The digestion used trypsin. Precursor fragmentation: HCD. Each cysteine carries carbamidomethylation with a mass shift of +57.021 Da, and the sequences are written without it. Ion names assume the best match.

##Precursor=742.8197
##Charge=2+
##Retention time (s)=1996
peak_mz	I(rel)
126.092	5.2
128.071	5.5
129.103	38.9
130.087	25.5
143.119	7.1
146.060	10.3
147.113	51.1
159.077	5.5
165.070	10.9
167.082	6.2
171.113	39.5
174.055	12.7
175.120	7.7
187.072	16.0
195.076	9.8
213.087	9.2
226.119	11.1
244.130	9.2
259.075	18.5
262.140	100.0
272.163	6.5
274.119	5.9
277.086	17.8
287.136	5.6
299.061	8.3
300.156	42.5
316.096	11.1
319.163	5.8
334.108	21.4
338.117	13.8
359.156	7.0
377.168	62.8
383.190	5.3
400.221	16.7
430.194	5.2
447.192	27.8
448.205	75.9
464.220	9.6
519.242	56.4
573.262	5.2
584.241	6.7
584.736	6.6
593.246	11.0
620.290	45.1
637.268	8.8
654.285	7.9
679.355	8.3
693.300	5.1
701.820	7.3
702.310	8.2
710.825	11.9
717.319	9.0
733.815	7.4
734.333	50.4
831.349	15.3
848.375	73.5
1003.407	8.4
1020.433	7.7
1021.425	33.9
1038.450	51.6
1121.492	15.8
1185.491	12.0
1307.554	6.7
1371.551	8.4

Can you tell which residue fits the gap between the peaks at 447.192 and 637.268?
Taking the difference yields 190.076, in agreement with tryptophan (W) with oxidation to kynurenine, residue mass 190.074.

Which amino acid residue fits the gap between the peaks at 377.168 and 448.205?
Gap 71.037: alanine (A), residue mass 71.037.

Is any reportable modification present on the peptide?
Yes. Modification entry: oxidation on M4 and oxidation to kynurenine on W5.

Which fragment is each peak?
147.113 → y1 +K
262.140 → y2 +D
377.168 → y3 +D
448.205 → y4 +A
519.242 → y5 +A
620.290 → y6 +T
734.333 → y7 +N
848.375 → y8 +N
1038.450 → y9 +W[+3.9949]
1185.491 → y10 +M[+15.9949]
593.246 → y10++
1371.551 → y12 +GE
171.113 → b2 +LG
300.156 → b3 +E
447.192 → b4 +M[+15.9949]
637.268 → b5 +W[+3.9949]
129.103 → y1-H2O
130.087 → y1-NH3
244.130 → y2-H2O
359.156 → y3-H2O
430.194 → y4-H2O
831.349 → y8-NH3
1020.433 → y9-H2O
1021.425 → y9-NH3
1121.492 → y10-CH4SO
584.241 → y10-H2O++
584.736 → y10-NH3++
1307.554 → y12-CH4SO
143.119 → a2
272.163 → a3
710.825 → precursor-CH4SO++
733.815 → precursor-H2O++
159.077 → internal-GE-CO
187.072 → internal-GE
259.075 → internal-EM[+15.9949]-H2O
277.086 → internal-EM[+15.9949]
287.136 → internal-NTA
316.096 → internal-GEM[+15.9949]-H2O
334.108 → internal-GEM[+15.9949]
338.117 → internal-M[+15.9949]W[+3.9949]

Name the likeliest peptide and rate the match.
LGEM[+15.9949]W[+3.9949]NNTAADDK
Assignment confidence: probable, 90%

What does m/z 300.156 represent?
m/z 300.156 = b3; the first 3 residues (LGE), charge 1+.

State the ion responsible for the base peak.
m/z: 262.140 | Ion: y2 | Description: the last 2 residues (DK), charge 1+

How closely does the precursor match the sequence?
The theoretical m/z is 742.8197, which gives an error of -0.1 ppm.